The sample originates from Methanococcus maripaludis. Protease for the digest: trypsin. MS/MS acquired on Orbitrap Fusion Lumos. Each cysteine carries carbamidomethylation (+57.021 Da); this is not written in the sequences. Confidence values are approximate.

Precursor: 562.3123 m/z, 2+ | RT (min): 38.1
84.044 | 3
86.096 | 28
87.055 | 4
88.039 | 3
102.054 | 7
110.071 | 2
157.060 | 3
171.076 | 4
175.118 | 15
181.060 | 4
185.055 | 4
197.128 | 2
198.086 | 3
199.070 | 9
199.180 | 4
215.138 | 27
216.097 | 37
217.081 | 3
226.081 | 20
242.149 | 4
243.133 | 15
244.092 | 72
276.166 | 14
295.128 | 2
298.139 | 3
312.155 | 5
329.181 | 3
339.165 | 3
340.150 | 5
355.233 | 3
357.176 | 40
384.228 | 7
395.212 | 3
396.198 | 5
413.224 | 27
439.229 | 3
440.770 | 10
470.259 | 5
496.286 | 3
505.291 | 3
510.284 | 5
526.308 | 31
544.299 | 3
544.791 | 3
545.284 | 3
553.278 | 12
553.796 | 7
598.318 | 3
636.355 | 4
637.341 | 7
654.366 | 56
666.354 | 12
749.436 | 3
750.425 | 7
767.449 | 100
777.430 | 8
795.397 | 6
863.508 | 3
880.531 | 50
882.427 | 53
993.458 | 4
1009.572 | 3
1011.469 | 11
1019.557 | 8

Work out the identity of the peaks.
175.118 y1
276.166 y2
413.224 y3
526.308 y4
654.366 y5
767.449 y6
384.228 y6^2+
880.531 y7
440.770 y7^2+
1009.572 y8
505.291 y8^2+
244.092 b2
357.176 b3
470.259 b4
598.318 b5
395.212 y3-H2O
396.198 y3-NH3
636.355 y5-H2O
637.341 y5-NH3
749.436 y6-H2O
750.425 y6-NH3
863.508 y7-NH3
496.286 y8-H2O^2+
226.081 b2-H2O
339.165 b3-H2O
340.150 b3-NH3
87.055 a1
216.097 a2
329.181 a3
553.796 parent-NH3^2+
215.138 internal-EI-CO
242.149 internal-LQ
243.133 internal-EI
355.233 internal-ILQ
84.044 E-H2O immonium
86.096 L/I immonium
102.054 E immonium
110.071 H immonium

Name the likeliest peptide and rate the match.
NEILQIHTR - very high, 99%

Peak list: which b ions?
b2, b3, b4 and b5.

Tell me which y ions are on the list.
y1, y2, y3, y4, y5, y6, y7 and y8.

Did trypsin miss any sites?
None were missed.

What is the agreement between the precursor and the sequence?
The deviation from the calculated m/z of 562.3146 is -4.0 ppm.